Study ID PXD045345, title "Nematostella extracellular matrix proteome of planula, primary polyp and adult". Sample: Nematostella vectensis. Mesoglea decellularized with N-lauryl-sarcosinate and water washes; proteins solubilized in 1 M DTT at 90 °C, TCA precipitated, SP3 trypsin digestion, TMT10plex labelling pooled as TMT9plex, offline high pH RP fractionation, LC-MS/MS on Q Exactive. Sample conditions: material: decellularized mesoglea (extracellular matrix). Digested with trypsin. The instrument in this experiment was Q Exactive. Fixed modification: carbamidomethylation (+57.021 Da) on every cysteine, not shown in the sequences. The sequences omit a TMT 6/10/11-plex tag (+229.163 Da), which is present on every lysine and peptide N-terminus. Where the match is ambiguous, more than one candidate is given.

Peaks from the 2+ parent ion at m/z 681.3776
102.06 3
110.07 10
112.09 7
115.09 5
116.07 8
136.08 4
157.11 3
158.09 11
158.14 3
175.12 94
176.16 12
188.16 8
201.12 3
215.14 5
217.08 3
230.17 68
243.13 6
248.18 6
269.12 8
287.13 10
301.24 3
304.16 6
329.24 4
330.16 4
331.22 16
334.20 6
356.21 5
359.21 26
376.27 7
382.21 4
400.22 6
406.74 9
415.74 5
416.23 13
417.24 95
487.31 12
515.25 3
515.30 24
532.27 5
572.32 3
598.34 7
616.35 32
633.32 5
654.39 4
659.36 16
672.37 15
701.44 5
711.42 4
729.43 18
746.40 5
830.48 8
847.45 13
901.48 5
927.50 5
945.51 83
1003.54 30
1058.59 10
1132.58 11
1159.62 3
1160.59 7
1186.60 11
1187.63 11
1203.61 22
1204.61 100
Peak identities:
Imm-E	102.06
Imm-R-17	112.09
y1-18	157.11
y1-17	158.09
y1	175.12
internal VT	201.12
internal TI	215.14
internal TD	217.08
cleaved tag	230.17
internal LE	243.13
y2-17	287.13
y2	304.16
internal ITD	330.16
a1	331.22
b1	359.21
y3-17	400.22
b2	416.23
y3	417.24
a3	487.31
y4-17	515.25
b3	515.30
y4	532.27
b4-18	598.34
b4	616.35
y5	633.32
parent-18^2+	672.37
a5	701.44
b5-18	711.42
b5	729.43
y6	746.40
b6	830.48
y7	847.45
b7-18	927.50
b7	945.51
y9	1003.54
b8	1058.59
b9	1187.63
Rank 1: EGVTITDLER
P(correct): 99%
PTMs: only the fixed ones
Precursor mass error: +0.4 ppm
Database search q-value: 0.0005
Source protein: SH2 domain-containing protein (NEMVEDRAFT_v1g91231, A7RRM1)
Location: 185-194
Taxon: Nematostella vectensis
Neutral mass: 1360.741 Da
Residues whose order the peaks leave open: none